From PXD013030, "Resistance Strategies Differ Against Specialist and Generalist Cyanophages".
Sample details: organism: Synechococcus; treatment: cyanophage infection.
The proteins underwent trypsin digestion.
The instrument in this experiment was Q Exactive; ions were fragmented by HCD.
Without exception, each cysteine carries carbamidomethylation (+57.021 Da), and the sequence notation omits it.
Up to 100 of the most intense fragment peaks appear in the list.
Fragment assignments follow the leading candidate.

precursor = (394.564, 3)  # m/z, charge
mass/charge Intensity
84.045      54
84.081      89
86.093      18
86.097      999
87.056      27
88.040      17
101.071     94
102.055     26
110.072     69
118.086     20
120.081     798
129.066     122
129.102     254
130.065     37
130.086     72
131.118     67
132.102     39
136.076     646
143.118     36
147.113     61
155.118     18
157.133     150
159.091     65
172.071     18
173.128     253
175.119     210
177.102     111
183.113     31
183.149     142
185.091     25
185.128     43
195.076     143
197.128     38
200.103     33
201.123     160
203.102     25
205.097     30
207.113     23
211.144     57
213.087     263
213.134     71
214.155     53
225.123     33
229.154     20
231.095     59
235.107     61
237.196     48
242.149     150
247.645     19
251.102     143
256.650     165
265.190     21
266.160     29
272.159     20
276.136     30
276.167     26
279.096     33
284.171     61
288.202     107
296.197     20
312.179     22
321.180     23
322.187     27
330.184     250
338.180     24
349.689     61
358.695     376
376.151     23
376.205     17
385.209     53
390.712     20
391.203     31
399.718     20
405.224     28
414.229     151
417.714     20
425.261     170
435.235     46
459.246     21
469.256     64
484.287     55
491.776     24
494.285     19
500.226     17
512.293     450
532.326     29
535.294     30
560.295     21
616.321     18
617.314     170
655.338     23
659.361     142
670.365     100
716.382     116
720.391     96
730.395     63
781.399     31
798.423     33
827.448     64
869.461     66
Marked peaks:
Imm-Q-NH3	84.045
Imm-L/I	86.097
Imm-Q	101.071
Imm-H	110.072
Imm-F	120.081
y1	175.119
a2	214.155
b2-NH3	225.123
b2	242.149
int. IGT	272.159
y2	312.179
y7-H2O^2+	405.224
y7^2+	414.229
y3	459.246
y4	560.295
y5	617.314
y6	730.395
y7	827.448
Possible peptides:
1) LQIPIGTFHR: 95%
Modified residues: none
Monoisotopic mass: 1180.6717 Da
Share of listed intensity explained: 32%
Backbone bonds with an ion: 8 of 9
Residues whose order the peaks leave open: L1-Q2